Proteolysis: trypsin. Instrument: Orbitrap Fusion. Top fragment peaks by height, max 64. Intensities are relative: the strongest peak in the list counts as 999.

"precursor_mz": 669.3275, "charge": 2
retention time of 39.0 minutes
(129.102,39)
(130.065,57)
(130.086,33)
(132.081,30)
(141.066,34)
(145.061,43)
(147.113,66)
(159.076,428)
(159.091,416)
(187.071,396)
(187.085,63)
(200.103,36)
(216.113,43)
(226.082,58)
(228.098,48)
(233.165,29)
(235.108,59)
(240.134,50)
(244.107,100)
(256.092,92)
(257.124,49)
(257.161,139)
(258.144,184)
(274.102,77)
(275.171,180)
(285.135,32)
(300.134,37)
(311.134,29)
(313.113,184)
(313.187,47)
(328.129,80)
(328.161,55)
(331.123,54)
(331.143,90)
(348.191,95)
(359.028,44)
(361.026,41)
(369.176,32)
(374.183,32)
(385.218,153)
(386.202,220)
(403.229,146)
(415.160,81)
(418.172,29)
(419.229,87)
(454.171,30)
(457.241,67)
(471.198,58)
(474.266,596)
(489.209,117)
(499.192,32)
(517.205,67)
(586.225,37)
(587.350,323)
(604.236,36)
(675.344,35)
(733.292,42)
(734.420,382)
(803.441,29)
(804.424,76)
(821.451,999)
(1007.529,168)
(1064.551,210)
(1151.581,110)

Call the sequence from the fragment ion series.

The neutral mass is 1336.640 Da for the 2+ precursor at m/z 669.3275.

y fragments, read from the C-terminus, starting with one water and one proton (19.018):
y1 147.113: +128.095 = K
y2 275.171: +128.058 = Q
y3 403.229: +128.058 = Q
y4 474.266: +71.037 = A
y5 587.350: +113.084 = L/I
y6 734.420: +147.070 = F
y7 821.451: +87.031 = S
y8 1007.529: +186.078 = W
y9 1064.551: +57.022 = G
y10 1151.581: +87.030 = S
Gap between the last y ion and the whole peptide (MH+): 186.07 = a gap that fits W, or A + D, or E + G (order open)

Reading the b ions from the N-terminus, with a proton (1.007) as the start:
b 187.071: +186.064 = a gap that fits W, or A + D, or E + G (order open)
b 274.102: +87.031 = S
b 331.123: +57.021 = G
b 517.205: +186.082 = W
b 604.236: +87.031 = S

These steps get as far as (186.064 Da)SGWSFLAQQK, leaving the gaps open. L stands for leucine or isoleucine, which have the same mass.

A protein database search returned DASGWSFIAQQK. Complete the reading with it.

Gap 186.064 -> DA (186.064)
Total: 1336.641 Da calculated, 1336.640 Da from the precursor.

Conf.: almost certain
Fragment assignments: 129.102: y1-H2O; 130.086: y1-NH3; 145.061: int SG; 147.113: y1; 159.076: a2; 159.091: imm. W; 187.071: b2; 200.103: int AQ; 216.113: int GW-CO; 235.108: int SF; 244.107: int GW; 256.092: b3-H2O; 257.124: int QQ; 257.161: y2-H2O; 258.144: y2-NH3; 274.102: b3; 275.171: y2; 313.113: b4-H2O; 313.187: int IAQ; 328.161: int AQQ; 331.123: b4; 348.191: int SFI; 385.218: y3-H2O; 386.202: y3-NH3; 403.229: y3; 418.172: int SGWS; 419.229: int SFIA; 457.241: y4-NH3; 474.266: y4; 489.209: a5; 499.192: b5-H2O; 517.205: b5; 586.225: b6-H2O; 587.350: y5; 604.236: b6; 733.292: b7-H2O; 734.420: y6; 803.441: y7-H2O; 804.424: y7-NH3; 821.451: y7; 1007.529: y8; 1064.551: y9; 1151.581: y10